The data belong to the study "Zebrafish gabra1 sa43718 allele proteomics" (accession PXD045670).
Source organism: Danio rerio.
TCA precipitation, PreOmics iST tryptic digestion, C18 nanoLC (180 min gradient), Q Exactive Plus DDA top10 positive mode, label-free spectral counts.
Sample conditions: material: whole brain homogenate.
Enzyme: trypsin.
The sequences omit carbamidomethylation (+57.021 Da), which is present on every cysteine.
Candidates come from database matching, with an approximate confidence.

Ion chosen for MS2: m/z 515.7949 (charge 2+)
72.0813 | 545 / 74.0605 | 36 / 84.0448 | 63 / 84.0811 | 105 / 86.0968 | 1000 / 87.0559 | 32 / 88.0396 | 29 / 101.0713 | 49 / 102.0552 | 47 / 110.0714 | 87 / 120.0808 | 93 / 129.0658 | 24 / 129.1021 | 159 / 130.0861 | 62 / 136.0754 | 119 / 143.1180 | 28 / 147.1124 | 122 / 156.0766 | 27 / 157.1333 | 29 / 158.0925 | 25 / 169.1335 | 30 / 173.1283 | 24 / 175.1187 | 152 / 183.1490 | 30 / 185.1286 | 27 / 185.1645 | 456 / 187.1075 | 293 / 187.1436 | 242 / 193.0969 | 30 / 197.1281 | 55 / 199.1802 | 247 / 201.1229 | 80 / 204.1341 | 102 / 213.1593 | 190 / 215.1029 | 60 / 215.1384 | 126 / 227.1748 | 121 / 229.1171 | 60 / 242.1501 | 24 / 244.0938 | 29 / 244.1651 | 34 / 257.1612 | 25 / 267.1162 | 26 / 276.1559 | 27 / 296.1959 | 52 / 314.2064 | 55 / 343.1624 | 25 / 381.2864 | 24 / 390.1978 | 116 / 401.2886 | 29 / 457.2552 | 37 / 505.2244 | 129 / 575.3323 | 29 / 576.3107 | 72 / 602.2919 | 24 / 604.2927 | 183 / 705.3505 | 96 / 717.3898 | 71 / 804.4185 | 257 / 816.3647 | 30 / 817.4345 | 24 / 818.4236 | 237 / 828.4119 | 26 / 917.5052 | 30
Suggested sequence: VLTLVDGEGK [0.99]
Elemental formula: C45H79N11O16
Share of listed intensity explained: 67%
Bond coverage: 7 of 9
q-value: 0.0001
Order taken from the database: V1-L2, G7-E8
Peak annotations: 147.1124 y1, 204.1341 y2, 390.1978 y4, 505.2244 y5, 604.2927 y6, 818.4236 y8, 213.1593 b2, 314.2064 b3, 129.1021 y1-H2O, 130.0861 y1-NH3, 187.1075 y2-NH3, 457.2552 y9-H2O 2+, 296.1959 b3-H2O, 185.1645 a2, 187.1436 int(LT-CO), 197.1281 int(LT-H2O), 215.1029 int(VD), 215.1384 int(LT), 244.0938 int(GEG), 72.0813 imm V, 74.0605 imm T, 84.0448 imm E-H2O, 84.0811 imm K-NH3, 86.0968 imm L/I, 88.0396 imm D, 102.0552 imm E